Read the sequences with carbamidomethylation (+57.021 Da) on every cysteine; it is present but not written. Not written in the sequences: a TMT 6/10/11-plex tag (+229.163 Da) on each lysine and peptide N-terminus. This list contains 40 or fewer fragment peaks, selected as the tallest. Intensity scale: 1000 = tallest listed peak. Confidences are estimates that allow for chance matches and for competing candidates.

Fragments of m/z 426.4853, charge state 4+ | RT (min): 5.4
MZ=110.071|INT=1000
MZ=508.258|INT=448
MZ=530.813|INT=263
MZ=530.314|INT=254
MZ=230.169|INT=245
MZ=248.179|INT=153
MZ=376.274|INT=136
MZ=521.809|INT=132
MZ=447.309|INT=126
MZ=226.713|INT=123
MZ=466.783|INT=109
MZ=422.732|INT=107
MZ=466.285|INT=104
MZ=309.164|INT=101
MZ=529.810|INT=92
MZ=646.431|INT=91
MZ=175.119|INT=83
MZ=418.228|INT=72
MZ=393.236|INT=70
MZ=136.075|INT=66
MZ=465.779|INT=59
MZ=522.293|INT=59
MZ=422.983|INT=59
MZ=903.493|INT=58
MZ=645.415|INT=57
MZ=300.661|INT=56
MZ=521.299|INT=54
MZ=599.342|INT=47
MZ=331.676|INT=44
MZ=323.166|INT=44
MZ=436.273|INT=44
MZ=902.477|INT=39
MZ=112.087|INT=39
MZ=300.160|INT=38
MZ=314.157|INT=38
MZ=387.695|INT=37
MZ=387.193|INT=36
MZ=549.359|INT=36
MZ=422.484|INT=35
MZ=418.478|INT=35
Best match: YDHQERPTAK
Assignment confidence: 0.99
Next best: none in contention
Modifications: only the fixed ones
Formula: C69[13C]8H121N19[15N]2O22
Precursor mass error: -4.9 ppm
Bond coverage: 7 of 9
Measured neutral mass: 1701.912 Da
Residues the ladder does not order: E5-R6, P7-T8
Peak labels:
MZ=110.071|INT=1000 "Imm-H"
MZ=508.258|INT=448 "b2"
MZ=530.813|INT=263 "unknown"
MZ=530.314|INT=254 "unknown"
MZ=230.169|INT=245 "intact tag"
MZ=248.179|INT=153 "unknown"
MZ=376.274|INT=136 "y1"
MZ=521.809|INT=132 "unknown"
MZ=447.309|INT=126 "y2"
MZ=226.713|INT=123 "unknown"
MZ=466.783|INT=109 "unknown"
MZ=422.732|INT=107 "unknown"
MZ=466.285|INT=104 "unknown"
MZ=309.164|INT=101 "unknown"
MZ=529.810|INT=92 "y7(2+)"
MZ=646.431|INT=91 "unknown"
MZ=175.119|INT=83 "unknown"
MZ=418.228|INT=72 "unknown"
MZ=393.236|INT=70 "b1"
MZ=136.075|INT=66 "Imm-Y"
MZ=465.779|INT=59 "y6(2+)"
MZ=522.293|INT=59 "unknown"
MZ=422.983|INT=59 "unknown"
MZ=903.493|INT=58 "unknown"
MZ=645.415|INT=57 "y4"
MZ=300.661|INT=56 "unknown"
MZ=521.299|INT=54 "y7-17(2+)"
MZ=599.342|INT=47 "unknown"
MZ=331.676|INT=44 "unknown"
MZ=323.166|INT=44 "b3(2+)"
MZ=436.273|INT=44 "unknown"
MZ=902.477|INT=39 "unknown"
MZ=112.087|INT=39 "Imm-R-17"
MZ=300.160|INT=38 "unknown"
MZ=314.157|INT=38 "b3-18(2+)"
MZ=387.695|INT=37 "b4(2+) M+1"
MZ=387.193|INT=36 "b4(2+)"
MZ=549.359|INT=36 "unknown"
MZ=422.484|INT=35 "unknown"
MZ=418.478|INT=35 "unknown"

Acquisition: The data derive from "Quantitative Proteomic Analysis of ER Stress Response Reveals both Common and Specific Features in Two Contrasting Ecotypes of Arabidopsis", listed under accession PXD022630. Species sampled: Arabidopsis thaliana. The digestion used trypsin. Fragmentation: HCD; instrument: Q Exactive.